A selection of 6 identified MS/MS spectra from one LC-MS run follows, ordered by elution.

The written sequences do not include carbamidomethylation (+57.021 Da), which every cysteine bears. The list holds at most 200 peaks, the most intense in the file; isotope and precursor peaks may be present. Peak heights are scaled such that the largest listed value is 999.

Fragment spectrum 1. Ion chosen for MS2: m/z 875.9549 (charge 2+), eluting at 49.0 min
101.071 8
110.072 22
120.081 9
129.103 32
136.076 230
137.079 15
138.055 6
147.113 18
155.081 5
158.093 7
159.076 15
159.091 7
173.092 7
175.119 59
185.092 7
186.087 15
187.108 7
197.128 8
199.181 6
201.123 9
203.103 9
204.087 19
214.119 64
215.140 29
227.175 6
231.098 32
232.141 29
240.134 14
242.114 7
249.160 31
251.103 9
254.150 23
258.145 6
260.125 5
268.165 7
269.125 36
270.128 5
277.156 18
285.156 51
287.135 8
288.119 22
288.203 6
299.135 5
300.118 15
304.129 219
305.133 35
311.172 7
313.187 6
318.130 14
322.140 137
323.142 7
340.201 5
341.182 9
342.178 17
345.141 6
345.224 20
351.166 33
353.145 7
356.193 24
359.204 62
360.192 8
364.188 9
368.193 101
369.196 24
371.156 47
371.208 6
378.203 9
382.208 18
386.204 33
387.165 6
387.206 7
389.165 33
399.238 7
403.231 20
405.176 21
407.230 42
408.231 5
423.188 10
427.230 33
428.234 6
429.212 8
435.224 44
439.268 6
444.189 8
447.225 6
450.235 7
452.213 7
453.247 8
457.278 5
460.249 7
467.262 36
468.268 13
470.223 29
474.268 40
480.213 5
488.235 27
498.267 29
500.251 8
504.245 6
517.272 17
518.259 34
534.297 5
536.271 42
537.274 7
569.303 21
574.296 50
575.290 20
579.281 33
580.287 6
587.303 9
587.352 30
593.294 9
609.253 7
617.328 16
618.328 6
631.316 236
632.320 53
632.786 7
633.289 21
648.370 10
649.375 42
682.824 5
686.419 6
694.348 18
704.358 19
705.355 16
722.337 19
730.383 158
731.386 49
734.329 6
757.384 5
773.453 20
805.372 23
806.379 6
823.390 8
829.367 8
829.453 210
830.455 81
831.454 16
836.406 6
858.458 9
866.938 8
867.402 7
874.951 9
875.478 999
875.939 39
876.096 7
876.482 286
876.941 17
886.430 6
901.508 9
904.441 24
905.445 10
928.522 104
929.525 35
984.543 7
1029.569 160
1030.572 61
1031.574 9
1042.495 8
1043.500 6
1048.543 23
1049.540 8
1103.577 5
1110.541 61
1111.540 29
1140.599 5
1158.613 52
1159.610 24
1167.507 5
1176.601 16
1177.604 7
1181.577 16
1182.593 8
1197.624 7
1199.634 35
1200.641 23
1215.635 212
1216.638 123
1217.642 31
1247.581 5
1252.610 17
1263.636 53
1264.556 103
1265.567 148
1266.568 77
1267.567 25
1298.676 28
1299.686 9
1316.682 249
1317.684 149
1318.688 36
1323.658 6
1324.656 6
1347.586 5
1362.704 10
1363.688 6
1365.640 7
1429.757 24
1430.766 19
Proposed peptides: {"ASYITGETVVVGGGTPSR": 0.99}
Error: +3.2 ppm; Matched intensity: 50%; Bonds covered: 15 of 17
Peak assignments: immonium Y 136.08; immonium Y isotope 137.08; y1-NH3 158.09; b2 159.08; y1 175.12; int. PS 185.09; int. IT-H2O 197.13; int. TV 201.12; int. ET-CO 203.10; int. VGG 214.12; int. IT 215.14; int. ET 231.10; int. YI-CO 249.16; int. SY 251.10; int. YI 277.16; int. TGE 288.12; b3-H2O 304.13; b3-H2O isotope 305.13; int. VVGG 313.19; b3 322.14; b3 isotope 323.14; y3-NH3 342.18; y3 359.20; int. YIT-H2O 360.19; int. SYI 364.19; int. YIT 378.20; int. TGET 389.17; a4 407.23; a4 isotope 408.23; b4 435.22; y4 460.25; y5-NH3 500.25; y5 517.27; b5-H2O 518.26; b5 536.27; b5 isotope 537.27; y6 574.30; b6 593.29; y7 631.32; y7 isotope 632.32; b7 722.34; y8 730.38; y8 isotope 731.39; b8-H2O 805.37; b8-H2O isotope 806.38; b8 823.39; y9 829.45; y9 isotope 830.46; y9 2nd isotope 831.45; b9-H2O 904.44; b9-H2O isotope 905.45; y10 928.52; y10 isotope 929.53; y11 1029.57; y11 isotope 1030.57; y11 2nd isotope 1031.57; y12-H2O 1140.60; y12 1158.61; y12 isotope 1159.61; y13-H2O 1197.62; y13 1215.64; y13 isotope 1216.64; y13 2nd isotope 1217.64; y14-H2O 1298.68; y14-H2O isotope 1299.69; y14 1316.68; y14 isotope 1317.68; y14 2nd isotope 1318.69; y15 1429.76; y15 isotope 1430.77

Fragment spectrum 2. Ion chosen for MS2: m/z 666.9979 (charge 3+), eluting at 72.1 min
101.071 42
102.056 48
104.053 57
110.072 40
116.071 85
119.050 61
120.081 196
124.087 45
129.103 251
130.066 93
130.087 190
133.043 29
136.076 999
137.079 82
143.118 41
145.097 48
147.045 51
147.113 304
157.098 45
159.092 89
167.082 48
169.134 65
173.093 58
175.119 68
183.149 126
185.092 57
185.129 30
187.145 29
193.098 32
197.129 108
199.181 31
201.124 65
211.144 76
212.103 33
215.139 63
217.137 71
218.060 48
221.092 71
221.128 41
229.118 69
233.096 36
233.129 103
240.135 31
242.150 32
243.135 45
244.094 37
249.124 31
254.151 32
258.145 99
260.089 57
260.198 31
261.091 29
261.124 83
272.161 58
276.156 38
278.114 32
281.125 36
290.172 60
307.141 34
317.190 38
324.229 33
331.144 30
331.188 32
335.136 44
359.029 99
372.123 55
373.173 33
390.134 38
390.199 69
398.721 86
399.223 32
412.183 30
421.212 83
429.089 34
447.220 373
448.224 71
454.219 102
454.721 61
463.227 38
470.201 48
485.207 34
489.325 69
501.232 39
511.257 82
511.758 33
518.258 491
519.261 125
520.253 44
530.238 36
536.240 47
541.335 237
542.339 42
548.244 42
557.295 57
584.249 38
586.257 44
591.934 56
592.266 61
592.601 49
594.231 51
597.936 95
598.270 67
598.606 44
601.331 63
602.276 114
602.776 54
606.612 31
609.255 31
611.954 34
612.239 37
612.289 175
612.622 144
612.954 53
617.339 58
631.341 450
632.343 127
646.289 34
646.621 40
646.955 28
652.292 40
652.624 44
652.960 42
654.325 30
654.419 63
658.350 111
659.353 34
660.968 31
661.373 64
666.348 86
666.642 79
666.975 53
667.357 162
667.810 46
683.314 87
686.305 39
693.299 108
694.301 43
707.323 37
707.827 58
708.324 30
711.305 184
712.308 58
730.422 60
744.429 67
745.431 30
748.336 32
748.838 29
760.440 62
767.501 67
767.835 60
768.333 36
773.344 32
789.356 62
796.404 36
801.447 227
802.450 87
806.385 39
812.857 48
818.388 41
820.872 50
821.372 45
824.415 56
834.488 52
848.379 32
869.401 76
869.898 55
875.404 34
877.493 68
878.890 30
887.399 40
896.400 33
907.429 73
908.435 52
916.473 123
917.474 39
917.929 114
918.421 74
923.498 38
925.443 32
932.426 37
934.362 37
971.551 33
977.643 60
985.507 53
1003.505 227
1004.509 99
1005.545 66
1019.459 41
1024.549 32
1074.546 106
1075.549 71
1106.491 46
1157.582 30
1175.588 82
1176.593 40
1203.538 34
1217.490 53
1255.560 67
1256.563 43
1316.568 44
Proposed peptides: {"YGGGYGGVLTASDGLLAGNEK": 0.99}
Error: +1.2 ppm; Matched intensity: 46%; Bonds covered: 17 of 20
Peak assignments: immonium E 102.06; y1-H2O 129.10; y1-NH3 130.09; immonium Y 136.08; immonium Y isotope 137.08; int. TA-CO 145.10; y1 147.11; int. GV 157.10; int. TA 173.09; int. LA 185.13; int. LT-CO 187.15; a2 193.10; int. LT-H2O 197.13; int. LT 215.14; b2 221.09; int. LAG 242.15; int. NE 244.09; y2-H2O 258.15; int. SDG 260.09; y2 276.16; b3 278.11; a4 307.14; b4 335.14; y3-NH3 373.17; y3 390.20; int. DGLL 399.22; y4 447.22; y4 isotope 448.22; y5-NH3 501.23; y5 518.26; y5 isotope 519.26; a7 584.25; b7-H2O 594.23; b7 612.24; y6 631.34; y6 isotope 632.34; a8 683.31; b8-H2O 693.30; b8-H2O isotope 694.30; b8 711.31; b8 isotope 712.31; y7 744.43; y7 isotope 745.43; y8 801.45; y8 isotope 802.45; b9-H2O 806.39; y17-NH3++ 824.42; b10-H2O 907.43; b10-H2O isotope 908.44; y9 916.47; y9 isotope 917.47; b10 925.44; y10 1003.51; y10 isotope 1004.51; y11 1074.55; y11 isotope 1075.55; y12-H2O 1157.58; y12 1175.59; y12 isotope 1176.59; b14 1255.56; b14 isotope 1256.56

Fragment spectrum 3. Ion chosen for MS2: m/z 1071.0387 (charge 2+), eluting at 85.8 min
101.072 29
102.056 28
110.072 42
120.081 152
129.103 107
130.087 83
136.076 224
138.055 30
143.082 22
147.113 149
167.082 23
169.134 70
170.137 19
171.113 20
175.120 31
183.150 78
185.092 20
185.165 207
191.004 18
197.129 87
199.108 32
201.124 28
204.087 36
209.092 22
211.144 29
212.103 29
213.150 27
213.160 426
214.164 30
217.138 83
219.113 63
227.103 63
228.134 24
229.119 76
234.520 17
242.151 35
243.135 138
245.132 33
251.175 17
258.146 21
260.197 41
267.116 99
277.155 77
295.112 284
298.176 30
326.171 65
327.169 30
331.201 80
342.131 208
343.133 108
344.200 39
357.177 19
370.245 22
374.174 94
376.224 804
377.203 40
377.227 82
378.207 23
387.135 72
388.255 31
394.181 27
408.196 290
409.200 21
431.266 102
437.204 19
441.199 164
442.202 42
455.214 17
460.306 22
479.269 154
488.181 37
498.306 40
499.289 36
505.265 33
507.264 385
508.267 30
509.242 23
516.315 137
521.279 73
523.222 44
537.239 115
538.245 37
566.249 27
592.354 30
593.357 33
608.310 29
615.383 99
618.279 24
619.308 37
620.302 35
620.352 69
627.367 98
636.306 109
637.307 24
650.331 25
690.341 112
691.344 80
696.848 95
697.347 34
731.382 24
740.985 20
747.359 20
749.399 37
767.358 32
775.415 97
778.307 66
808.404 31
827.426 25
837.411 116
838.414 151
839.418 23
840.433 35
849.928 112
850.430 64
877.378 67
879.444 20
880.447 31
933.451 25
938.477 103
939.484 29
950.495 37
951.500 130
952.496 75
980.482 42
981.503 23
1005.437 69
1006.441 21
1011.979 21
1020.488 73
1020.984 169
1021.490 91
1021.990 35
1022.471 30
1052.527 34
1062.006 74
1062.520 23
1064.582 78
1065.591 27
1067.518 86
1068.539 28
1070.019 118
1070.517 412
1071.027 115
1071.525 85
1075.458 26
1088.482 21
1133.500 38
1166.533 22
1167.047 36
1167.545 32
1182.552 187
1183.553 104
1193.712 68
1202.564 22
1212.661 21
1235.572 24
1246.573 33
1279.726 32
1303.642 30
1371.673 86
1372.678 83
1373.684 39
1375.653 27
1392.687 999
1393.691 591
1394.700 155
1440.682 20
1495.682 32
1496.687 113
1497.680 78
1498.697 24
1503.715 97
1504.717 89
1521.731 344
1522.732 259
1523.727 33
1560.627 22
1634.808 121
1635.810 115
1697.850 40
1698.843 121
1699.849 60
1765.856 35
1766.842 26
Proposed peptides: {"VIYMIEPIDEYCVQQLK": 0.99}
Error: +2.1 ppm; Matched intensity: 59%; Bonds covered: 14 of 16
Peak assignments: immonium Q 101.07; immonium E 102.06; y1-H2O 129.10; y1-NH3 130.09; immonium Y 136.08; y1 147.11; int. PI-CO 183.15; a2 185.17; int. EP-CO 199.11; int. ID-CO 201.12; int. EP-H2O 209.09; int. PI 211.14; b2 213.16; b2 isotope 214.16; int. MI-CO 217.14; int. EP 227.10; int. VQ 228.13; int. ID 229.12; int. QL 242.15; int. IE 243.14; int. MI 245.13; y2 260.20; int. YM-CO 267.12; int. IY 277.16; int. YM 295.11; int. PID 326.17; y3-H2O 370.25; int. MIE 374.17; b3 376.22; b3 isotope 377.23; y3 388.26; int. IYM 408.20; int. IYM isotope 409.20; int. EPID 455.21; a4 479.27; y4-H2O 498.31; y4-NH3 499.29; b4 507.26; b4 isotope 508.27; y4 516.32; int. IYMI 521.28; int. YMIE 537.24; int. YMIE isotope 538.25; a5 592.35; y5 615.38; int. PIDEY 618.28; b5 620.35; y11++ 696.85; y11++ isotope 697.35; b6-H2O 731.38; b6 749.40; y6 775.42; int. PIDEYC 778.31; y7 938.48; y7 isotope 939.48; y8 1067.52; y9 1182.55; y9 isotope 1183.55; y11-NH3 1375.65; y11 1392.69; y11 isotope 1393.69; y11 2nd isotope 1394.70; y12-H2O 1503.72; y12-H2O isotope 1504.72; y12 1521.73; y12 isotope 1522.73; y12 2nd isotope 1523.73; y13 1634.81; y13 isotope 1635.81; y14 1765.86

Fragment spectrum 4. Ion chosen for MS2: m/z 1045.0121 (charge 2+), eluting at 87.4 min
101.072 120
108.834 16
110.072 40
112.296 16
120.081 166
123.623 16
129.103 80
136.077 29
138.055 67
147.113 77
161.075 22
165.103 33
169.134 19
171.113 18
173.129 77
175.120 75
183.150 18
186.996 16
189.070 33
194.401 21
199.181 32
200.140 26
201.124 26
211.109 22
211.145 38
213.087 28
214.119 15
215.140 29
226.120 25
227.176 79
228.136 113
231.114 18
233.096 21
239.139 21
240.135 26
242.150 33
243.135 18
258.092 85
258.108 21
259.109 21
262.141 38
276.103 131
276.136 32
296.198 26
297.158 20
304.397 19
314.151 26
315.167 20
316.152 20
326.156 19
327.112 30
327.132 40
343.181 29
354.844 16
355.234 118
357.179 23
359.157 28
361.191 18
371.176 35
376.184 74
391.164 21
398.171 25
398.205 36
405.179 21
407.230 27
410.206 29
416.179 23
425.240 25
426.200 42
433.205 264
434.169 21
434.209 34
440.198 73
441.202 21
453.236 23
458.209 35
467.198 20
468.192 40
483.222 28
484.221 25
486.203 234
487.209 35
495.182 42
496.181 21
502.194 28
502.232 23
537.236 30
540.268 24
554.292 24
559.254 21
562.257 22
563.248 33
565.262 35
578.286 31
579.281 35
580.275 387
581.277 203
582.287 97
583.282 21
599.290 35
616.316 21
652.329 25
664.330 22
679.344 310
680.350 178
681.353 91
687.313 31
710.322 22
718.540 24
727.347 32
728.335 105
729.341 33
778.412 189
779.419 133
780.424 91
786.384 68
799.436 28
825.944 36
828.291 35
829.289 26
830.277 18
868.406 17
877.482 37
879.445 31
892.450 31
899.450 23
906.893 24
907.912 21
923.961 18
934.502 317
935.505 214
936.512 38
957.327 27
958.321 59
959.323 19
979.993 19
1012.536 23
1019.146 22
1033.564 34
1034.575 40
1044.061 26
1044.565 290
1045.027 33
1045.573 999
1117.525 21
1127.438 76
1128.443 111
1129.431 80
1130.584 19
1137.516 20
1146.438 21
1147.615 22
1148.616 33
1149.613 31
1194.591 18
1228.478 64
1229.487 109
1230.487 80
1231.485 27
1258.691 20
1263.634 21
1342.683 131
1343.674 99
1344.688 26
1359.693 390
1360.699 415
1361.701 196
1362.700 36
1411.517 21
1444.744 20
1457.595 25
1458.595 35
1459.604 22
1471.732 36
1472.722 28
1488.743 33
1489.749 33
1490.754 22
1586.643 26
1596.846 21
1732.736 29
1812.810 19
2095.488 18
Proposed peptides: {"(ac)-MSLNLEPDNVGVVVFGNDK": 0.90}
Error: -4.8 ppm; Matched intensity: 43%; Bonds covered: 13 of 18
Peak assignments: immonium F 120.08; y1-H2O 129.10; y1 147.11; a2 233.10; y2 262.14; int. SLN-H2O 297.16; int. SLN 315.17; int. PDN 327.13; int. VGVV 355.23; int. NLE 357.18; y3-NH3 359.16; y3 376.18; y4-NH3 416.18; int. PDNV 426.20; y4 433.21; int. FGND 434.17; y4 isotope 434.21; int. PDNVG 483.22; y5-NH3 563.25; y5 580.28; y5 isotope 581.28; int. PDNVGV 582.29; y6 679.34; y6 isotope 680.35; y6 2nd isotope 681.35; y7 778.41; y7 isotope 779.42; y7 2nd isotope 780.42; y8 877.48; y9 934.50; y9 isotope 935.51; y9 2nd isotope 936.51; y10 1033.56; y10 isotope 1034.58; p++ 1045.03; y11-NH3 1130.58; y11 1147.62; y13 1359.69; y13 isotope 1360.70; y13 2nd isotope 1361.70; y13 3rd isotope 1362.70; y14 1488.74; y14 isotope 1489.75; y14 2nd isotope 1490.75

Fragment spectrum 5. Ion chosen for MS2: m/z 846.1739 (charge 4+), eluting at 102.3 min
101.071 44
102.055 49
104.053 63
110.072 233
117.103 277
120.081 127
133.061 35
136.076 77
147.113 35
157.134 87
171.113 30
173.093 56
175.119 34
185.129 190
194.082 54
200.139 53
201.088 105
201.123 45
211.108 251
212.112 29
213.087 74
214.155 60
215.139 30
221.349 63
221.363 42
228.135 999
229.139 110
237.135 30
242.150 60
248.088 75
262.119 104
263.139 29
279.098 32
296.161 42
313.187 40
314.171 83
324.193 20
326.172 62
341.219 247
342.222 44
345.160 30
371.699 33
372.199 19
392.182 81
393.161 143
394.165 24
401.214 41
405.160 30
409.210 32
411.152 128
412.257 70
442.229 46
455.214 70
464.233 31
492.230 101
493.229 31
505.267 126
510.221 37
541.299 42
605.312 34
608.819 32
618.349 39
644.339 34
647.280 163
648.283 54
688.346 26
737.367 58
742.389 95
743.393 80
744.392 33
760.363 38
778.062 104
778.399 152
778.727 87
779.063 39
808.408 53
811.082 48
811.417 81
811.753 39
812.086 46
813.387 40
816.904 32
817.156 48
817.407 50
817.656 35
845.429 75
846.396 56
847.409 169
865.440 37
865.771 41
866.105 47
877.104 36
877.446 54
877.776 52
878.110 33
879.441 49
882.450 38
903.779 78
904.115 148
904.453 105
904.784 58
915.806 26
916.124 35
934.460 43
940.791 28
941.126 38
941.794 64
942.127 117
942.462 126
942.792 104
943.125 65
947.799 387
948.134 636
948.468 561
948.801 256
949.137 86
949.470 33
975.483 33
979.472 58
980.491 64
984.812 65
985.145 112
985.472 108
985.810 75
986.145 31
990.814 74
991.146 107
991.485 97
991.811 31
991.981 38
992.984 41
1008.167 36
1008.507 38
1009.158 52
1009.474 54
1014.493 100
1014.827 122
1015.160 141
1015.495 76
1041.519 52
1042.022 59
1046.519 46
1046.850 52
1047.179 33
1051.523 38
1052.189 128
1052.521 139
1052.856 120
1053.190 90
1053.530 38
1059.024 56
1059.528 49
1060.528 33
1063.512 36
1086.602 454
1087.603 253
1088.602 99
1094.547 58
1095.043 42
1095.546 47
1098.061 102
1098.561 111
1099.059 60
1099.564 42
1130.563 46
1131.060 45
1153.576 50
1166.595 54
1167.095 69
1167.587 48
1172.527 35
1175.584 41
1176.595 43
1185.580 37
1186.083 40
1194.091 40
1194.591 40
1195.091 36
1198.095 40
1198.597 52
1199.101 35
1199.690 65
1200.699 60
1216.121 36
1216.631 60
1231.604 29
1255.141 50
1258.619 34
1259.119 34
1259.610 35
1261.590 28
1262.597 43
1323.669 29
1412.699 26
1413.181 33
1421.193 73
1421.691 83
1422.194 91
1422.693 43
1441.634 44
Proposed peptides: {"VQLAEPDLEQAAHLIQALSNHEDVIHVYDN": 0.99}
Error: +0.8 ppm; Matched intensity: 51%; Bonds covered: 17 of 29
Peak assignments: immonium Q 101.07; immonium E 102.06; immonium H 110.07; y1 133.06; immonium Y 136.08; int. LA-CO 157.13; int. AE-CO 173.09; int. LA 185.13; a2 200.14; int. AE 201.09; int. LS 201.12; b2-NH3 211.11; b2-NH3 isotope 212.11; int. PD 213.09; int. QL-CO 214.16; b2 228.14; b2 isotope 229.14; int. HV 237.14; int. QL 242.15; y2 248.09; int. VY 263.14; int. YD 279.10; int. LAE-H2O 296.16; int. QLA 313.19; int. LAE 314.17; b3-NH3 324.19; int. PDL 326.17; b3 341.22; b3 isotope 342.22; y3 411.15; b4 412.26; int. QLAE 442.23; int. EPDL 455.21; y4 510.22; b5 541.30; y5 647.28; y5 isotope 648.28; y6 760.36; y14++ 813.39; y23+++ 877.10; y23+++ isotope 877.45; y23+++ 2nd isotope 877.78; y23+++ 3rd isotope 878.11; y25+++ 947.80; y25+++ isotope 948.13; y25+++ 2nd isotope 948.47; y25+++ 3rd isotope 948.80; y26+++ 990.81; y26+++ isotope 991.15; y26+++ 2nd isotope 991.49; y26+++ 3rd isotope 991.81; y27+++ 1014.49; y27+++ isotope 1014.83; y27+++ 2nd isotope 1015.16; y27+++ 3rd isotope 1015.50; y28+++ 1052.19; y28+++ isotope 1052.52; y28+++ 2nd isotope 1052.86; y28+++ 3rd isotope 1053.19; y18++ 1059.02; y18++ isotope 1059.53; y19++ 1094.55; y19++ isotope 1095.04; y19++ 2nd isotope 1095.55; b11-H2O 1176.60; y21-NH3++ 1185.58; y21-NH3++ isotope 1186.08; y21++ 1194.09; y21++ isotope 1194.59; y21++ 2nd isotope 1195.09; y22++ 1258.62; y22++ isotope 1259.12; y22++ 2nd isotope 1259.61; y25++ 1421.19; y25++ isotope 1421.69; y25++ 2nd isotope 1422.19; y25++ 3rd isotope 1422.69; y12 1441.63
Further peaks fit a co-eluting peptide: FNMVIPLVDGMIVSR/2 at m/z 845.96, with y1 175.12; b2 262.12; b3 393.16; b4 492.23; b5 605.31; y10 1086.60; y11 1199.69

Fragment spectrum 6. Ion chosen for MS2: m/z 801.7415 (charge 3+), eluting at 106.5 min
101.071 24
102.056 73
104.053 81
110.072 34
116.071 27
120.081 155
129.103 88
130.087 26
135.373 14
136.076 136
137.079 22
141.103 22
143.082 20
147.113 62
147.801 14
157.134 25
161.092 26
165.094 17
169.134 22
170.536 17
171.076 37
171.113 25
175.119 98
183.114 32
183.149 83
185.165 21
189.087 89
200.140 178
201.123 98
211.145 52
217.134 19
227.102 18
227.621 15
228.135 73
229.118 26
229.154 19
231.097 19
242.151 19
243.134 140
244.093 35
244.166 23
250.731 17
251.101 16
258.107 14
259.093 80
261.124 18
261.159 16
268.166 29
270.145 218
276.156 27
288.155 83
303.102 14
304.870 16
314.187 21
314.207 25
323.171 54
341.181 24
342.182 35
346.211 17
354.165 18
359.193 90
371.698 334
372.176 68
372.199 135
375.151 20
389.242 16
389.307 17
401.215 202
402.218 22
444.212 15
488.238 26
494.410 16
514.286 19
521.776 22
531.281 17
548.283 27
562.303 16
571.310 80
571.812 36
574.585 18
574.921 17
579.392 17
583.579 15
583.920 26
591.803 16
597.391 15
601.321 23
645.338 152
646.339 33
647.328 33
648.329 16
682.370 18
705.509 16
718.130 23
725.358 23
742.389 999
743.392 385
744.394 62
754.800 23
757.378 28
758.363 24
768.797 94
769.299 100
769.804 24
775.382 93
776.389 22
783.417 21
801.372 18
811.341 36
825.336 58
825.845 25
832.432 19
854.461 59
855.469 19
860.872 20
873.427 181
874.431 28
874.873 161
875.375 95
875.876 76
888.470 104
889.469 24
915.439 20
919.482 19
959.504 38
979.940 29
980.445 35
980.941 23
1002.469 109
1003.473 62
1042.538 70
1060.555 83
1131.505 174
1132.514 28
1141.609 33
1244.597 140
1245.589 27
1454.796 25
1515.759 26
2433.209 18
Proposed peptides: {"STVASTDILATVLEEMPPFPER": 0.99}
Error: -0.5 ppm; Matched intensity: 65%; Bonds covered: 16 of 21
Peak assignments: immonium E 102.06; immonium M 104.05; immonium F 120.08; a2 161.09; b2-H2O 171.08; int. VA 171.11; y1 175.12; int. TV-H2O 183.11; b2 189.09; int. TV 201.12; int. PE 227.10; int. DI 229.12; int. EE-CO 231.10; int. LE 243.13; int. EE 259.09; b3-H2O 270.15; b3 288.16; int. TVL 314.21; y5++ 323.17; b4-H2O 341.18; int. PPF 342.18; int. LEE-H2O 354.17; b4 359.19; y6++ 371.70; int. LEE 372.18; y6++ isotope 372.20; int. ASTD 375.15; y3 401.22; y3 isotope 402.22; y4 548.28; y5 645.34; y5 isotope 646.34; y6-NH3 725.36; y6 742.39; y6 isotope 743.39; y6 2nd isotope 744.39; b8-H2O 757.38; b8 775.38; b8 isotope 776.39; y7 873.43; y7 isotope 874.43; b9 888.47; b9 isotope 889.47; b10 959.50; y8 1002.47; y8 isotope 1003.47; b11-H2O 1042.54; b11 1060.56; y9 1131.51; y9 isotope 1132.51; b12-H2O 1141.61; y10 1244.60; y10 isotope 1245.59; y13 1515.76

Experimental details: Sample source (organism): Homo sapiens. Fragmentation = HCD.